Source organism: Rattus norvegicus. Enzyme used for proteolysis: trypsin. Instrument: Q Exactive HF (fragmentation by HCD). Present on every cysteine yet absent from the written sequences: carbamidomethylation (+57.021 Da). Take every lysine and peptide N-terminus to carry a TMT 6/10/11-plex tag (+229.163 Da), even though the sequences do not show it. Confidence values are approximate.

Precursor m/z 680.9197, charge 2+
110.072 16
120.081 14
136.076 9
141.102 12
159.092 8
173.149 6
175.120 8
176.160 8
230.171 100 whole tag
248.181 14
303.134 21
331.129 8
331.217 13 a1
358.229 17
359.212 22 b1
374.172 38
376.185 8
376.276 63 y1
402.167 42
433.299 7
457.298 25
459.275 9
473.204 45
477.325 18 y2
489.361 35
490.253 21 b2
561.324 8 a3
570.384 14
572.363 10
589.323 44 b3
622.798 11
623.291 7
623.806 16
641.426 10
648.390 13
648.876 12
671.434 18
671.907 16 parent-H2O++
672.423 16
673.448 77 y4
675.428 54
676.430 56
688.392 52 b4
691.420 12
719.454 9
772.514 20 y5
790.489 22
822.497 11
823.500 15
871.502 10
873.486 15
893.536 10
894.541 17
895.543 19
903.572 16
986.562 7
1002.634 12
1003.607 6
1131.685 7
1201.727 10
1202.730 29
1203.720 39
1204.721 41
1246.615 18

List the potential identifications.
{"EMVVPVTK": 0.99}
Probably co-isolated: GAVIATELK [z=2] - b2 358.229, b3 457.298, y2 489.361, b4 570.384, y4 719.454, y5 790.489, y6 903.572